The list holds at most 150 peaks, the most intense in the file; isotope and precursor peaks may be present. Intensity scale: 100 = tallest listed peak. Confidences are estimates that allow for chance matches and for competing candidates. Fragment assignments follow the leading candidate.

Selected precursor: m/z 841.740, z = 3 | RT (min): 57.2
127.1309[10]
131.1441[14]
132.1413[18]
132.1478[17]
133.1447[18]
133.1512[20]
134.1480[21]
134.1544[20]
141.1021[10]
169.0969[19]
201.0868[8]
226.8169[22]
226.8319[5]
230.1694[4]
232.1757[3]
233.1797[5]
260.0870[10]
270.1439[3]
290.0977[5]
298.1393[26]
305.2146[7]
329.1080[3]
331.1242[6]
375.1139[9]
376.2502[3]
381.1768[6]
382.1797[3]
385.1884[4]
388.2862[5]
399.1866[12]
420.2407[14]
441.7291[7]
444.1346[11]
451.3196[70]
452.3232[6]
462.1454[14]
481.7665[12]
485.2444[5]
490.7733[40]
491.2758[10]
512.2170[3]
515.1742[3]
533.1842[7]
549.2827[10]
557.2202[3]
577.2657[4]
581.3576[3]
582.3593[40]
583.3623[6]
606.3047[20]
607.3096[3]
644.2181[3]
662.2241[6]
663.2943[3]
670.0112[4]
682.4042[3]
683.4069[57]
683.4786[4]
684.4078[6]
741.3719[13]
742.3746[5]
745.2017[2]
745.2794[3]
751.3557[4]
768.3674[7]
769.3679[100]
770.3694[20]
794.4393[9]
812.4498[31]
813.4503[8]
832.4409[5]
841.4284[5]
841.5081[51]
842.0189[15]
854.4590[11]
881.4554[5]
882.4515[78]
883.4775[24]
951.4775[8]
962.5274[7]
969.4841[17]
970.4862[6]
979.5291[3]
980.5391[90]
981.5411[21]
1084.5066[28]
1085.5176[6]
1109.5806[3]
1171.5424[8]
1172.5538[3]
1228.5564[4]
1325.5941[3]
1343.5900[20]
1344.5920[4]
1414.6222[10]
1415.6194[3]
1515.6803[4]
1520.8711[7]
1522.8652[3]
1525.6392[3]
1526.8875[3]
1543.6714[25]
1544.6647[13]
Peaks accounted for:
y1 +K[+304.2071] 451.3196
y2 +M 582.3593
y3 +T 683.4069
y4 +E 812.4498
y6 +PA 980.5391
y6(2+) 490.7733
y7 +E 1109.5806
b1 +[+304.2071]-D 420.2407
b2 +E 549.2827
b3 +G 606.3047
b4 +Y 769.3679
b5 +I 882.4515
b6 +S 969.4841
b7 +D 1084.5066
b8 +S 1171.5424
b9 +G 1228.5564
b10 +D 1343.5900
b11 +A 1414.6222
b12 +E 1543.6714
y4-H2O 794.4393
y6-H2O 962.5274
y6-H2O(2+) 481.7665
b4-H2O 751.3557
b6-H2O 951.4775
a4 741.3719
a5 854.4590
a12 1515.6803
internal-PA-CO 141.1021
internal-PA 169.0969
internal-AE 201.0868
internal-DSG 260.0870
internal-SDS 290.0977
internal-AEP 298.1393
internal-SGDA 331.1242
internal-DSGD 375.1139
internal-PAET 399.1866
whole tag 305.2146
reporter ion 127.1309
reporter ion 131.1441
reporter ion 132.1413
reporter ion 132.1478
reporter ion 133.1447
reporter ion 133.1512
reporter ion 134.1480
reporter ion 134.1544
y1 13C 452.3232
y6(2+) 13C 491.2758
y2 13C 583.3623
b3 13C 607.3096
y3 13C 684.4078
a4 13C 742.3746
b4 13C 770.3694
y4 13C 813.4503
b6 13C 970.4862
y6 13C 981.5411
b7 13C 1085.5176
b8 13C 1172.5538
b10 13C 1344.5920
b11 13C 1415.6194
b12 13C 1544.6647
Ranked matches:
- [+304.2071]-DEGYISDSGDAEPAETMK[+304.2071], probability 99%
PTMs: a TMTpro tag on the N-terminus and a TMTpro tag on K18
Bonds covered: 16 of 17
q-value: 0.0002
Order not shown by the fragments: P13-A14

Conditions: Protein digestion was performed with trypsin. Measurements were performed with Orbitrap Fusion Lumos as the instrument.